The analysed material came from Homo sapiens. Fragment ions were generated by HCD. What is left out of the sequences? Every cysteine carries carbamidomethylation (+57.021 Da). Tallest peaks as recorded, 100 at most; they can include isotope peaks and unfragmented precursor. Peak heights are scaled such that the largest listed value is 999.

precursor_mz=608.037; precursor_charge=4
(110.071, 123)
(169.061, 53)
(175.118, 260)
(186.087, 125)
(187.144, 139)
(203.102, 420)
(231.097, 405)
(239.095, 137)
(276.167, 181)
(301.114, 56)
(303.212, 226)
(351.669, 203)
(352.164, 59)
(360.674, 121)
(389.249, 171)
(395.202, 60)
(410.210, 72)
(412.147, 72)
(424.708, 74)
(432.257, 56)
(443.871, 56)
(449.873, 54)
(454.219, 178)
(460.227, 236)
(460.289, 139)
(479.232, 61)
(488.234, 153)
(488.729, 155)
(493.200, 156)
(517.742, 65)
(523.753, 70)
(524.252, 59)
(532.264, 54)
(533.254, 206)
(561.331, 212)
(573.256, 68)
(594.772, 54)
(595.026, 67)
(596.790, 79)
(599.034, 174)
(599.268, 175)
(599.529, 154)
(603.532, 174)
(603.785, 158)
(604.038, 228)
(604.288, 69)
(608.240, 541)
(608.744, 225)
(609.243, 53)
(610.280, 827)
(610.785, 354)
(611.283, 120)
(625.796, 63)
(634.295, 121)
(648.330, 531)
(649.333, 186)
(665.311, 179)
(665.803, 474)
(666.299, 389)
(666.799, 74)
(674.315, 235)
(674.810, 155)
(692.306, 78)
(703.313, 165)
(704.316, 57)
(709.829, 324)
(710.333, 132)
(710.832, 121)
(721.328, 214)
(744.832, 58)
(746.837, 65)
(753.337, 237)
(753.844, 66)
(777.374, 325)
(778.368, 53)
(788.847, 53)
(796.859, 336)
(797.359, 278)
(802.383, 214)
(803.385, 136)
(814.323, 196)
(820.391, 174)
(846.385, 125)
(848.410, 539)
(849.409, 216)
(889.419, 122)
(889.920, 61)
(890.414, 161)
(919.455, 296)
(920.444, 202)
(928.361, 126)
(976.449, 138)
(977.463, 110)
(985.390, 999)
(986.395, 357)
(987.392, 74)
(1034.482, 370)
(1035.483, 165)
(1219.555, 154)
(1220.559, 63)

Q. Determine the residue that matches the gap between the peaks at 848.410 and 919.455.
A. Difference 71.045, in line with alanine (A) (residue mass 71.037).

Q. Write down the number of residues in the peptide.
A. Length: 23 residues.

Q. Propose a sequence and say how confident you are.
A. QGNLHTSVSSAQGQDAAQ(deam)SEEKR
Estimated confidence: 99%

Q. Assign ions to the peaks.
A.
mz,ion
175.12,y1+
303.21,y2+
432.26,y3+
648.33,y5+
777.37,y6+
848.41,y7+
424.71,y7++
919.46,y8+
460.23,y8++
1034.48,y9+
517.74,y9++
1219.56,y11+
610.28,y11++
674.32,y12++
449.87,y12+++
709.83,y13++
753.34,y14++
796.86,y15++
846.39,y16++
186.09,b2+
634.30,b13++
573.26,y10-NH3++
665.31,y12-H2O++
665.80,y12-NH3++
744.83,y14-NH3++
169.06,b2-NH3+
395.20,b4-H2O+
532.26,b5-H2O+
533.25,b5-NH3+
721.33,b7-NH3+
360.67,b7-H2O++
820.39,b8-NH3+
410.21,b8-H2O++
454.22,b9-NH3++
596.79,b12-H2O++
625.80,b13-NH3++
746.84,b15-H2O++
603.53,parent-H2O++++
603.79,parent-NH3++++
301.11,int GQD
110.07,immonium H
604.04,parent-NH3++++ iso1
604.29,parent-NH3++++ iso2
610.79,y11++ iso1
611.28,y11++ iso2
649.33,y5+ iso1
710.33,y13++ iso1
710.83,y13++ iso2
753.84,y14++ iso1
797.36,y15++ iso1
849.41,y7+ iso1
1035.48,y9+ iso1
1220.56,y11+ iso1

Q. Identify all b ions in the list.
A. b2 and b13.